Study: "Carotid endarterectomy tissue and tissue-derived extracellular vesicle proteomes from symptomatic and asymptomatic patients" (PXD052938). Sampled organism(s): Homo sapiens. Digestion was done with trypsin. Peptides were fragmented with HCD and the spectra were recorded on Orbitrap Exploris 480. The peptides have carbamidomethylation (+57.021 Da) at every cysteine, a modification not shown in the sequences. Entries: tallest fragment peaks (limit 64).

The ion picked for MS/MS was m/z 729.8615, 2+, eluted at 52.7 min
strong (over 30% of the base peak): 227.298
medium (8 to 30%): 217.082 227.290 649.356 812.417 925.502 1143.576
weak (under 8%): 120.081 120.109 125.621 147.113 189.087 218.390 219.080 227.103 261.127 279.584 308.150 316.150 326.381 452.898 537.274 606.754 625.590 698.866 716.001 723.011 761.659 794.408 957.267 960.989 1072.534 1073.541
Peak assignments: y1+ +K at 147.113 | y5+ at 649.356 | y6+ +Y at 812.417 | y7+ +L at 925.502 | y8+ +M[Oxidation] at 1072.534 | y9+ +A at 1143.576 | b2+ +SE at 217.082 | b3+ +V at 316.150 | y6-H2O+ at 794.408 | a2+ at 189.087
Proposed sequence: SEVAM[Oxidation]LYPELYK (99%)
Mods: oxidation on M5
Chemical formula: C67H103N13O21S
Theoretical neutral mass: 1457.7112 Da
Share of listed intensity explained: 33%
Backbone bonds with an ion: 7 of 11
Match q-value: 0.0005
Protein: Probable phospholipid-transporting ATPase IIA (ATP9A, O75110)
Measured neutral mass: 1457.708 Da
Order not shown by the fragments: S1-E2, P8-Y11